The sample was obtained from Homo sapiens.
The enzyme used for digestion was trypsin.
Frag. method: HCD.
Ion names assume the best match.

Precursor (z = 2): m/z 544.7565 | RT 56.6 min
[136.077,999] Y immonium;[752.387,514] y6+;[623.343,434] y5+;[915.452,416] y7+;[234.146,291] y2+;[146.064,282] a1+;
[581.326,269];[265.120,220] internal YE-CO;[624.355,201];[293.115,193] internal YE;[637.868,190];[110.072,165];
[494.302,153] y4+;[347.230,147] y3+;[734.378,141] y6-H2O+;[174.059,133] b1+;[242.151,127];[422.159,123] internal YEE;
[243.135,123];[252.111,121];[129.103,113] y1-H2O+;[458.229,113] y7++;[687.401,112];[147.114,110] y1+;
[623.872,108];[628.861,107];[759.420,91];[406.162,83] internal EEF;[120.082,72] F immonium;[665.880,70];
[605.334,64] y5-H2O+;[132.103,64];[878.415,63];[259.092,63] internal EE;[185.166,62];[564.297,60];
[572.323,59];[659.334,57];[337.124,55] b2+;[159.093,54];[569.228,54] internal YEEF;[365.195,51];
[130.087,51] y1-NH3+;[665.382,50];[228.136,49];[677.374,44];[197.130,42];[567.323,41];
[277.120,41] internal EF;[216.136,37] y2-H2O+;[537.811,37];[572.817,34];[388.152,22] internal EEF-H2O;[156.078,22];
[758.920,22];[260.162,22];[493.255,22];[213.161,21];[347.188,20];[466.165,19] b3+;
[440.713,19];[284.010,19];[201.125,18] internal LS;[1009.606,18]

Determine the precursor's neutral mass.
From (m/z − 1.00728) × 2 we get 1087.498 Da.

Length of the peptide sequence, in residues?
8 residues in total.

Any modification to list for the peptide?
Yes. Mods: acetylation on the N-terminus.

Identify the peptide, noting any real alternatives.
  (+42.01)-MYEEFLSK (confidence 99%)

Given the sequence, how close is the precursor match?
By calculation the m/z is 544.7521, which means an error of +8.1 ppm.

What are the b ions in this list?
b1, b2 and b3.

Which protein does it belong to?
cAMP-dependent protein kinase type I-beta regulatory subunit (PRKAR1B, P31321), residues 245 to 252 (not unique: other genes encoding it, 1).

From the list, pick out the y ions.
y1, y2, y3, y4, y5, y6 and y7.